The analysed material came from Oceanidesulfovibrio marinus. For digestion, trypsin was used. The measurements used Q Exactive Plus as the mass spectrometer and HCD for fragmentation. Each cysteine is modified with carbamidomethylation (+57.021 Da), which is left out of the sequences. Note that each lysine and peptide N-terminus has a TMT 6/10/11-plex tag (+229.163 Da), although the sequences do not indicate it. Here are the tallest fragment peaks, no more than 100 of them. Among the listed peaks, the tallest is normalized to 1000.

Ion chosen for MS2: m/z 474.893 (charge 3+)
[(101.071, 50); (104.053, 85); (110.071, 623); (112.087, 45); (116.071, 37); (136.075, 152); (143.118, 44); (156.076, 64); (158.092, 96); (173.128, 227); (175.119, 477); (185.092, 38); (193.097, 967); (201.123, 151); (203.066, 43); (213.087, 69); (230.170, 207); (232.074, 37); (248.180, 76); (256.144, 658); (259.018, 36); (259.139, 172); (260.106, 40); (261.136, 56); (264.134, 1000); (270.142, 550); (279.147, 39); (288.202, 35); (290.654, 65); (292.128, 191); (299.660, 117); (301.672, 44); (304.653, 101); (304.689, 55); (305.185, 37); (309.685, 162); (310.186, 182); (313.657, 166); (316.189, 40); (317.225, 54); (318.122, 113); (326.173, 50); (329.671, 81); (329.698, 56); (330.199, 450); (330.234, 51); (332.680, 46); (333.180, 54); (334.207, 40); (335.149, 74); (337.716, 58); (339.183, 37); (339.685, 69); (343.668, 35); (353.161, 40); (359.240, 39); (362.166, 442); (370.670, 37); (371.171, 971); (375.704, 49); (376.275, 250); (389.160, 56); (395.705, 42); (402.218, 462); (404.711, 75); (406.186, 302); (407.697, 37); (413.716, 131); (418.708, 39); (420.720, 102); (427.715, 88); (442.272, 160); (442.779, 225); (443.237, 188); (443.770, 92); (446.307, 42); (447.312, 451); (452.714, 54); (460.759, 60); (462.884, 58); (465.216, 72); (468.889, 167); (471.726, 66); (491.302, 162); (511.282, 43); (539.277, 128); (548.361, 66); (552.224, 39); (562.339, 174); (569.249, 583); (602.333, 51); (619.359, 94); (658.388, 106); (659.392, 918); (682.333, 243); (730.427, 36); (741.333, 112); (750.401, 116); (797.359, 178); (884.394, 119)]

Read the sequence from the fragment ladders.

Charge 3+ and m/z 474.893 put the neutral mass of the precursor at 1421.657 Da.

Series: y; read from: C-terminus; start: water plus a proton (19.018):
y1 175.119: +156.101 = R
y2 335.149: +160.030 = C(+57.02)
y3 406.186: +71.037 = A
y4 569.249: +163.063 = Y
y5 682.333: +113.084 = L/I
y6 797.359: +115.026 = D
y7 884.394: +87.035 = S
MH+ - last y ion: 538.27 = a gap (residues unknown)

b-ion series, N-terminus onward, starting at 1.007 (a proton):
b2 402.218: +401.211 = tentatively D + G, after taking off the terminal +229.16, order unknown
b3 539.277: +137.059 = H
b5 741.333: +202.056 = tentatively D + S, order unknown

Putting the steps together: {401.211}HSDLYACR. This is not a full sequence. Each L may be isoleucine.

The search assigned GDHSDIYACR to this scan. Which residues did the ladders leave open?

[+229.1629]-GD accounts for the 401.211 gap (calc. 401.211).
Total: 1421.656 Da calculated, 1421.657 Da from the precursor.

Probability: 99%
Ion assignments:
Imm-H: 110.071
Imm-R-NH3: 112.087
Imm-Y: 136.075
y(1)-NH3: 158.092
y(1): 175.119
tag ion: 230.170
b(3)-H2O++: 261.136
b(3)++: 270.142
b(4)-H2O++: 304.653
b(4)++: 313.657
y(2)-NH3: 318.122
y(2): 335.149
b(5)-H2O++: 362.166
b(5)++: 371.171
y(3)-NH3: 389.160
b(2): 402.218
y(3): 406.186
b(6)-H2O++: 418.708
b(6)++: 427.715
precursor-H2O+++: 468.889
a(3): 511.282
b(3): 539.277
y(4)-NH3: 552.224
y(4): 569.249
y(5): 682.333
b(5): 741.333
y(6): 797.359
y(7): 884.394